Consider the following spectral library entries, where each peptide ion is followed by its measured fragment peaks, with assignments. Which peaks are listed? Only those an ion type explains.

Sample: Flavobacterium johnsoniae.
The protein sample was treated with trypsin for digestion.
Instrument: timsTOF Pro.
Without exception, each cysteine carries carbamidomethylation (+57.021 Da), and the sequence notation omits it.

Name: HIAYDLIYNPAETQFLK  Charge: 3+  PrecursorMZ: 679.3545
251.147	11	b(2)
600.276	30	b(5)
636.367	9	y(5)
674.311	4	int. PAETQF
685.366	9	a(6)
713.361	74	b(6)
765.409	9	y(6)
798.452	8	a(7)
826.444	65	b(7)
836.451	23	y(7)
933.504	100	y(8)
1047.547	20	y(9)
Reliability: 99%

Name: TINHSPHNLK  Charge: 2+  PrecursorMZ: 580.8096
349.162	20	int. PHN
374.240	37	y(3)
459.215	19	int. HSPH
507.761	35	b(9)++
553.280	15	b(5)
571.813	32	precursor-H2O++
608.350	100	y(5)
695.385	38	y(6)
769.378	10	b(7)-H2O
787.388	64	b(7)
901.440	12	b(8)
946.490	16	y(8)
947.494	17	y(8) 13C
Reliability: 99%